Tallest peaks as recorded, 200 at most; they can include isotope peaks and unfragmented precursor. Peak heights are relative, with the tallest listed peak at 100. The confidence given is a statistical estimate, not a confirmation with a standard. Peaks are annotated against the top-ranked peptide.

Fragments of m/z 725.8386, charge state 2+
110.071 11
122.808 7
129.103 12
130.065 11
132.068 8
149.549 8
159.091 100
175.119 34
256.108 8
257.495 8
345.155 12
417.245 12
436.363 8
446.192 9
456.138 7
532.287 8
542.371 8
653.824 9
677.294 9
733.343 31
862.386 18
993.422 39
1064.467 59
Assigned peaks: 175.12 y1 +R, 417.25 y3 +LE, 733.34 y6 +NSD, 862.39 y7 +E, 993.42 y8 +M, 1064.47 y9 +A, 345.16 int. SWA, 159.09 imm(W)
Call: ISWAMENSDLER
Conf.: 99%
Mods: none
Elemental formula: C61H95N17O22S
Monoisotopic mass: 1449.6558 Da
Error: +4.7 ppm
Explained intensity: 70%
Backbone bonds with an ion: 6 of 11
Protein: Phytanoyl-CoA hydroxylase-interacting protein (PHYHIP, A0ABI7Y4M5)
Residues: 50-61
Observed mass: 1449.663 Da
Stretches of unproven order: I1-W3, N7-D9, L10-E11

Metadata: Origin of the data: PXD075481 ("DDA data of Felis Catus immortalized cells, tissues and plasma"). Sample origin: Felis catus. For digestion, trypsin was used. Fragmentation: HCD; instrument: Q Exactive HF.